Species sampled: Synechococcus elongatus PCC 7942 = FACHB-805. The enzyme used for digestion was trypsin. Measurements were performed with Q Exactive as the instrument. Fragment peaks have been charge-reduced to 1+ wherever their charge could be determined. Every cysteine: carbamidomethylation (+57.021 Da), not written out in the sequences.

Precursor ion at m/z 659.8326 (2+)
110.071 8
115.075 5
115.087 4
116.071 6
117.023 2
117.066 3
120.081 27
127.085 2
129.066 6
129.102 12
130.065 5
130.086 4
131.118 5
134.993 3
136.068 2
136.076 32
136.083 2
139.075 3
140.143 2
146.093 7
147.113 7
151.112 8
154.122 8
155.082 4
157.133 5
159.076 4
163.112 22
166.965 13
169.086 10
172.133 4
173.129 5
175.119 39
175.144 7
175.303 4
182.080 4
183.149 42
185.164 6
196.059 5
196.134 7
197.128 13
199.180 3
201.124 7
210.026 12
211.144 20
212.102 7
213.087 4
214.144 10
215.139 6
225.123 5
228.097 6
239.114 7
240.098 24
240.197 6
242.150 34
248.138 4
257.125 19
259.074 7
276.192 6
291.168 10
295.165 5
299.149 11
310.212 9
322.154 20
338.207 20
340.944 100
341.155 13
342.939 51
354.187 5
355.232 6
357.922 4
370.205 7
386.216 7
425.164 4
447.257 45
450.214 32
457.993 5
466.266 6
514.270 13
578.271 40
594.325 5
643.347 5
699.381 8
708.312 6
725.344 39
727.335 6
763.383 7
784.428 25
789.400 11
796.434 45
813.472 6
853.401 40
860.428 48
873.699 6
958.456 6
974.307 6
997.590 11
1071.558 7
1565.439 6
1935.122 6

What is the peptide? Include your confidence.
(pyro)-QIIQQFQQM(ox)R
P(correct): 99%
Not ruled out: none found

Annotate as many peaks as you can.
| m/z | ion |
|---|---|
| 120.081 | imm F |
| 175.119 | y1 |
| 197.128 | a2 |
| 225.123 | b2 |
| 310.212 | a3 |
| 322.154 | y2 |
| 338.207 | b3 |
| 355.232 | internal IIQ |
| 386.216 | y3-CH4SO |
| 450.214 | y3 |
| 466.266 | b4 |
| 514.270 | y4-CH4SO |
| 578.271 | y4 |
| 594.325 | b5 |
| 708.312 | y5-NH3 |
| 725.344 | y5 |
| 789.400 | y6-CH4SO |
| 853.401 | y6 |